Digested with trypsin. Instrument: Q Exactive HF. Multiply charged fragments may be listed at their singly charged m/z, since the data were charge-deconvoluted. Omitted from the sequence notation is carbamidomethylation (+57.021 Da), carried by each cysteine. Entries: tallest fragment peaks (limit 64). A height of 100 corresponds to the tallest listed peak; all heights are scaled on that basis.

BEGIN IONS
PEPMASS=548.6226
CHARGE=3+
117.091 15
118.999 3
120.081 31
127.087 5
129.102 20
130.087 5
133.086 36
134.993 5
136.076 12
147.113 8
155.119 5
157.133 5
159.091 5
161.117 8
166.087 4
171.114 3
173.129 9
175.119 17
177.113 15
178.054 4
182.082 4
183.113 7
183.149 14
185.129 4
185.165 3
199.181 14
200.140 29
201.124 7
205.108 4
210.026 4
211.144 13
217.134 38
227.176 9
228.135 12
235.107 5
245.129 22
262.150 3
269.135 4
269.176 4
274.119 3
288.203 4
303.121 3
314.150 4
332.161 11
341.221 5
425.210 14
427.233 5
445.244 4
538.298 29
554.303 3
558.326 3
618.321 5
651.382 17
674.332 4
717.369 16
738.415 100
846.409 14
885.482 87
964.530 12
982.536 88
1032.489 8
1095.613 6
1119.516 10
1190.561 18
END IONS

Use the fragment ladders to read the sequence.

The precursor has m/z 548.6226 and charge 3+, which gives a neutral mass of 1642.846 Da.

Stepping through the y ions from the C-terminus, beginning from water plus a proton (19.018):
y1 175.119: +156.101 = R
y2 288.203: +113.084 = L/I
y4 554.303: +266.100 = possibly E + H (order not shown)
y5 717.369: +163.066 = Y
y6 846.409: +129.040 = E
y7 1032.489: +186.080 = W
y8 1119.516: +87.027 = S
y9 1190.561: +71.045 = A
Gap between the last y ion and the whole peptide (MH+): 453.29 = a stretch that the mass alone does not identify

The b-ion series, read from the N-terminus, with a start of 1.007 (one proton):
b2 228.135: +227.128 = possibly A + R, or L/I + N, or Q + V (order not shown)
b3 341.221: +113.086 = L/I

Between the cleavages of b 341.221 and y 1190.561, by the precursor mass: 113.08 = L/I

Reading, N- to C-terminus: [gap 227.128]LLASWEY[gap 266.100]LR (unresolved stretches are given as masses). Any L could be I.

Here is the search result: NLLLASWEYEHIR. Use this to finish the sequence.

227.128 = NL (calculated 227.127)
266.100 = EH (calculated 266.102)
Peptide mass: 1642.847 Da (calculated).

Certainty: very strong
Peak assignments: y1 175.12, y2 288.20, y4 554.30, y5 717.37, y6 846.41, y7 1032.49, y8 1119.52, y9 1190.56, b2 228.14, b3 341.22, a2 200.14, Y immonium 136.08, W immonium 159.09